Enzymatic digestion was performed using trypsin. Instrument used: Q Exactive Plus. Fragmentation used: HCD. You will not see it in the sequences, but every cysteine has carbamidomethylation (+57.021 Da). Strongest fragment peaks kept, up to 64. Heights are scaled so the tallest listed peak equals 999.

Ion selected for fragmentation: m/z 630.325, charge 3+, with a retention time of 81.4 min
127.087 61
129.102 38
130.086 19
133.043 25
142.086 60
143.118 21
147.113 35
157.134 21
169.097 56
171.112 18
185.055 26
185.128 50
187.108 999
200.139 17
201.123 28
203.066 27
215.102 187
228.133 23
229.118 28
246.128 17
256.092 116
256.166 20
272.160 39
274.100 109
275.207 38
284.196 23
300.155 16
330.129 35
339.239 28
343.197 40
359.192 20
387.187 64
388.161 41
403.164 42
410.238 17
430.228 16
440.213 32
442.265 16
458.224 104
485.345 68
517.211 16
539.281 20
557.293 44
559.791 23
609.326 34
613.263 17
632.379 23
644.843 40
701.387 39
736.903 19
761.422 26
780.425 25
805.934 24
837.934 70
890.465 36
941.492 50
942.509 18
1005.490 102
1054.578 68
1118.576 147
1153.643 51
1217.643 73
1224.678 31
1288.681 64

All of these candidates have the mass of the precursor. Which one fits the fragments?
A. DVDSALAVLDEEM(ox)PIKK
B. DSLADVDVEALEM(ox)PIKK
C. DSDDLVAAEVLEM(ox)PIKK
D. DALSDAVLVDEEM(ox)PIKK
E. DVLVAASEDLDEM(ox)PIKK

Answer: A
The b and y ion matches total 19 for A, 9 for B, 6 for C, 11 for D and 7 for E.

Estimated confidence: 0.99
Fragment assignments: y1 147.113, y2 275.207, y4 485.345, y5 632.379, y6 761.422, y7 890.465, y8 1005.490, y9 1118.576, y9^2+ 559.791, y10 1217.643, y10^2+ 609.326, y11 1288.681, y11^2+ 644.843, y12^2+ 701.387, y13^2+ 736.903, y14^2+ 780.425, y15^2+ 837.934, b2 215.102, b3 330.129, y1-H2O 129.102, y1-NH3 130.086, y8-CH4SO 941.492, y9-CH4SO 1054.578, y10-CH4SO 1153.643, y11-CH4SO 1224.678, y15-CH4SO^2+ 805.934, a2 187.108, int. AV-CO 143.118, int. AL-CO 157.134, int. AV 171.112, int. DS-H2O 185.055, int. AL 185.128, int. LD-CO 201.123, int. DS 203.066, int. LD 229.118, int. ALA 256.166, int. SAL 272.160, int. LAV 284.196, int. PIK 339.239, int. SALA 343.197, int. DSAL 387.187